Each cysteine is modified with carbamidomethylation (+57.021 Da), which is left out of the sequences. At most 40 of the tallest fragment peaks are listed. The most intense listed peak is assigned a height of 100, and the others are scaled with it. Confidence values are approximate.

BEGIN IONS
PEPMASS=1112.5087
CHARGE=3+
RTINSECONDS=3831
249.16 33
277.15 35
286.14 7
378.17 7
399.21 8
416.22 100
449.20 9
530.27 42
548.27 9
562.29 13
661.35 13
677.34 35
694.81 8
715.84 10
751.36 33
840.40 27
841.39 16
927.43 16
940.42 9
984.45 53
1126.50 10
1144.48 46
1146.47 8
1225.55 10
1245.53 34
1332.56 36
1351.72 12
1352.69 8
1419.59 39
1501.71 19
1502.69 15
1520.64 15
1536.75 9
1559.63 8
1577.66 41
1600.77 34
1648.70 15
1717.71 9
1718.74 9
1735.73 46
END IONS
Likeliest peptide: IYVDAVINHM(ox)SGNAVSAGTSSTCGSYFNPGSR
Chance of being right: 0.99
Mods: oxidation on M10 | Formula: C140H215N41O50S2 | Calculated mass: 3334.4983 Da | Matched intensity: 85% | Backbone bonds with an ion: 19 of 31 | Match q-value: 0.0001 | Precursor neutral mass: 3334.504 Da
Annotation:
a2 249.16
b2 277.15
int. VDA 286.14
int. YVD 378.17
y4 416.22
int. YVDA 449.20
y5 530.27
b5 562.29
b6 661.35
y6 677.34
b13++ 715.84
b14++ 751.36
y7 840.40
y8 927.43
y9 984.45
y10 1144.48
y11 1245.53
y12 1332.56
y13 1419.59
b14 1501.71
y14 1520.64
y15 1577.66
b15 1600.77
y16 1648.70
y17-H2O 1717.71
y17 1735.73

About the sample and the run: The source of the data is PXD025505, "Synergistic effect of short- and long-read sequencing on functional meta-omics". Sample details: organism: human gut metagenome; material: feces; clinical group: healthy; extract: protein fraction from sequential DNA/RNA/protein extraction, in-gel tryptic digest. Protein cleavage by trypsin. Instrument used: Q Exactive HF.